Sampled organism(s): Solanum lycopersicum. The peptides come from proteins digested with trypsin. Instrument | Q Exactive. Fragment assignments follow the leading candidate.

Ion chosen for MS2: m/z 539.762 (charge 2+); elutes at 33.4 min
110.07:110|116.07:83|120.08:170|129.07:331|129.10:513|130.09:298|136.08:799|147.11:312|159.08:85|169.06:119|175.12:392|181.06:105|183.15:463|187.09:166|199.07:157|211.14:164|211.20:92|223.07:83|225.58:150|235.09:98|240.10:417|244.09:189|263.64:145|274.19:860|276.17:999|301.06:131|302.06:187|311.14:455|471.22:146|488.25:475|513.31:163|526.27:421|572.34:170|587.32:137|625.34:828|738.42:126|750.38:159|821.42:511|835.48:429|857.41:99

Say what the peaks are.
imm. Y = 136.08, y1 = 175.12, b2-H2O = 240.10, y2 = 276.17, b3-H2O = 311.14, y4-NH3 = 471.22, y4 = 488.25, y5 = 587.32, y6 = 750.38, y7 = 821.42

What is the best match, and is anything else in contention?
EQAYVPDTR
Match confidence: 0.99

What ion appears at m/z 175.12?
m/z 175.12: y1, the last residue (R), charge 1+.

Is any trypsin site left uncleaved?
None.